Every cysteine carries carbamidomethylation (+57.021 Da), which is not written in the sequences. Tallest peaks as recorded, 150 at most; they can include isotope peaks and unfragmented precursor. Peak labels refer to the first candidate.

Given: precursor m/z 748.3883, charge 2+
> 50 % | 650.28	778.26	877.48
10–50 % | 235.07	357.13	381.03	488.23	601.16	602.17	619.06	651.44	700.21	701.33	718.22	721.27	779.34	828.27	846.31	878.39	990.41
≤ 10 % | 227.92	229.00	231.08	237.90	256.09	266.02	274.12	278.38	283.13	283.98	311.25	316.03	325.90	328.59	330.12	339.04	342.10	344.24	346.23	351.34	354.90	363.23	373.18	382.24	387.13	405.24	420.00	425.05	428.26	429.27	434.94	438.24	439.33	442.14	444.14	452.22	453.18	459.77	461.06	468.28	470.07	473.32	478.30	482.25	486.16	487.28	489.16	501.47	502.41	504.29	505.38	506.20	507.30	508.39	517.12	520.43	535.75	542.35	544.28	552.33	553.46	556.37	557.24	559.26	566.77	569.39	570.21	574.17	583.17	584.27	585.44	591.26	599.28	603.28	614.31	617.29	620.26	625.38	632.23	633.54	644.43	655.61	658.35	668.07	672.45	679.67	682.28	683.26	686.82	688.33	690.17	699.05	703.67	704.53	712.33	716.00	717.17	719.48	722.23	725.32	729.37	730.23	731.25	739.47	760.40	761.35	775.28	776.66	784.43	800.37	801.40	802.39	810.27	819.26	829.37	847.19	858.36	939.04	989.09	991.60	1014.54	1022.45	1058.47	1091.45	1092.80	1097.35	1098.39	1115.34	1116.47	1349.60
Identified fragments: 283.98 y2+; 381.03 y3+; 482.25 y4+; 650.28 y6+; 721.27 y7+; 778.26 y8+; 877.48 y9+; 990.41 y10+; 1091.45 y11+; 274.12 b3+; 619.06 b6+; 718.22 b7+; 775.28 b8+; 846.31 b9+; 1115.34 b12+; 1349.60 b14+; 266.02 y2-H2O+; 632.23 y6-H2O+; 601.16 b6-H2O+; 700.21 b7-H2O+; 828.27 b9-H2O+; 1097.35 b12-H2O+; 591.26 a6+; 602.17 b6-H2O+ isotope; 651.44 y6+ isotope; 701.33 b7-H2O+ isotope; 722.23 y7+ isotope; 779.34 y8+ isotope; 829.37 b9-H2O+ isotope; 847.19 b9+ isotope; 878.39 y9+ isotope; 991.60 y10+ isotope; 1098.39 b12-H2O+ isotope; 1116.47 b12+ isotope
Interpretation: DGTMTLVGAPATPHK
Certainty: confident, 99%
Mods: none
Molecular formula: C64H106N18O21S
Calculated monoisotopic mass: 1494.7501 Da
Mass error: +8.0 ppm
Source protein: Aldehyde reductase YahK (yahK, P75691)
Taxon: Escherichia coli
Neutral mass: 1494.762 Da
Residues whose order the peaks leave open: D1-T3, P10-A11

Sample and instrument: The biological material was derived from Escherichia coli. Proteins were subjected to digestion with trypsin. Recorded with CID fragmentation (instrument: LTQ Orbitrap Elite). Fragments were measured at unit resolution, so match them within 0.5 m/z.